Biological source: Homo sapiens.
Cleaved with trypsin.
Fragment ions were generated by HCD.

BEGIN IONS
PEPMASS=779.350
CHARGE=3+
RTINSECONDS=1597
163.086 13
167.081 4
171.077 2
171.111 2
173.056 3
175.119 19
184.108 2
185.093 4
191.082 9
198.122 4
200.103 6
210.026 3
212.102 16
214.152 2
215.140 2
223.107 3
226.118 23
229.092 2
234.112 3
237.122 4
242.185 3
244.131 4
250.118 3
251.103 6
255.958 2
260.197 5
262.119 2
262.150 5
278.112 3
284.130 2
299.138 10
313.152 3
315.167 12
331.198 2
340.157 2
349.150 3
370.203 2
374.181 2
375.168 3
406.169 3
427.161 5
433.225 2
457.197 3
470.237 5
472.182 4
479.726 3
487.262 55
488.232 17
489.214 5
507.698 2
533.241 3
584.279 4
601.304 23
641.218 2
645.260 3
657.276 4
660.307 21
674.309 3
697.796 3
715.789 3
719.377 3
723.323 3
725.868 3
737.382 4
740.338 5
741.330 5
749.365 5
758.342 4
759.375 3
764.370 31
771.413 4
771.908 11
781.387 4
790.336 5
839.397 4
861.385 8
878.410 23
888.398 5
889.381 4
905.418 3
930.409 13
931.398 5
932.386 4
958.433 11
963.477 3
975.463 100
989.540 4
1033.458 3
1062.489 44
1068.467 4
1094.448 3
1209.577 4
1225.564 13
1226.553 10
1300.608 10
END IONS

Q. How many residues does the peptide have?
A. 19 amino acid residues.

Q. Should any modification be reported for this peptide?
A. Yes, it carries carbamylation on the N-terminus.

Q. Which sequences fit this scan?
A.
  [Carbamyl]-FNKNNEGTYYSPNYNPQSR (99%)

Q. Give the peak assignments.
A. 163.086 a1; 167.081 int SP-H2O; 175.119 y1; 184.108 int PN-CO; 185.093 int SP; 191.082 b1; 198.122 int PQ-CO; 212.102 int PN; 223.107 int YS-CO; 226.118 int PQ; 229.092 int NN; 244.131 y4++; 250.118 int NY-CO; 251.103 int YS; 262.150 y2; 278.112 int NY; 313.152 int PQS; 374.181 y6-NH3++; 375.168 int PNY; 433.225 b3; 470.237 y4-NH3; 479.726 y8-NH3++; 487.262 y4; 488.232 y8++; 584.279 y5-NH3; 601.304 y5; 764.370 y6; 790.336 b6; 861.385 y7-NH3; 878.410 y7; 930.409 b8-H2O; 931.398 b8-NH3; 958.433 y8-NH3; 975.463 y8; 1062.489 y9; 1094.448 b9-NH3; 1225.564 y10

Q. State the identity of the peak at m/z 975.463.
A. Identity of m/z 975.463: y8 - the last 8 residues (PNYNPQSR), charge 1+.

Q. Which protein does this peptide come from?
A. Ceruloplasmin (CP, P00450), residues 482 to 500.

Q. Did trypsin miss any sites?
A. Yes, 1; the enzyme did not cut after K3.

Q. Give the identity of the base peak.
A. The m/z 975.463 peak is y8, meaning the last 8 residues (PNYNPQSR), charge 1+.